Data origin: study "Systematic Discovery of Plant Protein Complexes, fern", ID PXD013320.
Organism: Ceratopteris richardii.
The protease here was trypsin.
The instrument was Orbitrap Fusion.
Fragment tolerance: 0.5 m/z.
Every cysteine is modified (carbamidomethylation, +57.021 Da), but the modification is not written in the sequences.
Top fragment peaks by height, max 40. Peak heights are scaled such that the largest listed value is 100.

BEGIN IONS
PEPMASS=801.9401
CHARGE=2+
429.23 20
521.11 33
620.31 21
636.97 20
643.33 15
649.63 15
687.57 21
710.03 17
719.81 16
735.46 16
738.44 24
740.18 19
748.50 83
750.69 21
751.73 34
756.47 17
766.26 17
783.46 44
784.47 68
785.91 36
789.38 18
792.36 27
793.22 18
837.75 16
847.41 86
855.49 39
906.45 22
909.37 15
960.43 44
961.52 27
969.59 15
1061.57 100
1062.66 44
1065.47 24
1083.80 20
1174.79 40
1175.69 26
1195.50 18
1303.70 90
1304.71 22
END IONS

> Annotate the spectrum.
521.11 y5+ | 748.50 y7+ +NL | 847.41 y8+ +V | 960.43 y9+ +L | 1061.57 y10+ +T | 1174.79 y11+ +I | 1303.70 y12+ +E | 429.23 b3+ +WLE | 643.33 b5+ +IT | 756.47 b6+ +L | 855.49 b7+ +V | 969.59 b8+ +N | 738.44 b6-H2O+ | 961.52 y9+ isotope | 1062.66 y10+ isotope | 1175.69 y11+ isotope | 1304.71 y12+ isotope

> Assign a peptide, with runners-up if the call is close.
WLEITLVNLSTDAK - very high, 99%

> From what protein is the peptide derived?
Uncharacterized protein (KP509_01G069000, A0A8T2VLQ6), residues 49 to 62 (not unique: other genes encoding it, 1).